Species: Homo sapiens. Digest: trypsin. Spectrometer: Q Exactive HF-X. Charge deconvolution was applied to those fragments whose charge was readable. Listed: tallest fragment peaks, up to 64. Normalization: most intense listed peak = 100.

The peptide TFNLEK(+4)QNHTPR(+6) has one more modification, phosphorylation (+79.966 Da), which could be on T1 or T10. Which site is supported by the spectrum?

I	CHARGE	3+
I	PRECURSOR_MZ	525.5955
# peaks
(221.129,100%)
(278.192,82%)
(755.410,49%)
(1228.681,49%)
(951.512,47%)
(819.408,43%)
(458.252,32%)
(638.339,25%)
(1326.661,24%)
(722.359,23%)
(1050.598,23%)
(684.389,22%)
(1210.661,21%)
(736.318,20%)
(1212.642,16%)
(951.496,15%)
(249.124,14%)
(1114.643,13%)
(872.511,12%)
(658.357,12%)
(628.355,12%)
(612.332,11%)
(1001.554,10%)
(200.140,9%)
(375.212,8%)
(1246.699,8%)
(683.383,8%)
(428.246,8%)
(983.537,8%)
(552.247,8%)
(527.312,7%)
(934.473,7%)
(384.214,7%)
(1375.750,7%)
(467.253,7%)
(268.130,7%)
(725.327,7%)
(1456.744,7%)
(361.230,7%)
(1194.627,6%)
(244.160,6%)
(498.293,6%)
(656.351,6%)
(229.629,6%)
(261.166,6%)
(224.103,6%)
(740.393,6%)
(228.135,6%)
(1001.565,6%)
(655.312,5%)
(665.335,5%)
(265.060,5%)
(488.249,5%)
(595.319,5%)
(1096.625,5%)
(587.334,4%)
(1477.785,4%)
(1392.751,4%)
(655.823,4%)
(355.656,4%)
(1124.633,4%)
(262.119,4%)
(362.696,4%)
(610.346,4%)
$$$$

The modification is located at T10, i.e. TFNLEK(+4)QNHT(ph)PR(+6). Checked against b_2 at 249.124, y_5^2 at 355.656 and y_10 at 1326.661: T10 fits, no fit for T1.

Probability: 99%
Matched peaks:
- a_2, 221.13
- b_2, 249.12
- y_2-17, 261.17
- y_2, 278.19
- y_5^2, 355.66
- y_3-98, 361.23
- y_4-98, 498.29
- y_5-98, 612.33
- y_10-17^2, 655.31
- y_6-98, 740.39
- y_7-98, 872.51
- y_8-98, 1001.55
- y_9-98, 1114.64
- y_10-98, 1228.68
- y_10, 1326.66
- y_11-98, 1375.75